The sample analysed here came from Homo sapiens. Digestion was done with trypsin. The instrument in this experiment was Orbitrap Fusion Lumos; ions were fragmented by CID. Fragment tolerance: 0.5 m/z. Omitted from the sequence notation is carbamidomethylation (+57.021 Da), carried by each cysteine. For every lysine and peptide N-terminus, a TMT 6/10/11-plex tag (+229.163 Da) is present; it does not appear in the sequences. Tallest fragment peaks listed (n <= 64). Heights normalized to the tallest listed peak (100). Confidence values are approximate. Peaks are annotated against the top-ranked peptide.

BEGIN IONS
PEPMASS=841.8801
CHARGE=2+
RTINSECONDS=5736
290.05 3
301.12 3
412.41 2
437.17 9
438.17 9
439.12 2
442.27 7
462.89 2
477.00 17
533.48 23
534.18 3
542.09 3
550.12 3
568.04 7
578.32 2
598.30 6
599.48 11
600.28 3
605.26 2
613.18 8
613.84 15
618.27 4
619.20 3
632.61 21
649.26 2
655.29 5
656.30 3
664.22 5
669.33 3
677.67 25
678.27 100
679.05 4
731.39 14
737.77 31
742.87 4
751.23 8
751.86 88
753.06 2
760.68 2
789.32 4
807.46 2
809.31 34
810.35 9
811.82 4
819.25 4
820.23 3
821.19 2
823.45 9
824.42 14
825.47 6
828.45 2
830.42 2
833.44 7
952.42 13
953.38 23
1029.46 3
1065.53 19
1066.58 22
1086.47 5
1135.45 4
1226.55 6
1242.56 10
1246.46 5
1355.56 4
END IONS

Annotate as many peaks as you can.
618.27 -> y4 | 731.39 -> y5 | 301.12 -> b1 | 438.17 -> b2 | 598.30 -> b3 | 655.29 -> b4 | 823.45 -> b6 | 952.42 -> b7 | 477.00 -> b7^2 | 1065.53 -> b8 | 533.48 -> b8^2 | 678.27 -> b10^2 | 439.12 -> b2 isotope

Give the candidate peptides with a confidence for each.
AHCGPAELCEFY (near certain, 99%)

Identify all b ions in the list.
b1, b2, b3, b4, b6, b7, b8 and b10.

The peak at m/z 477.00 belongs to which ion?
The peak at m/z 477.00 belongs to b7^2, i.e. the first 7 residues (AHCGPAE), charge 2+.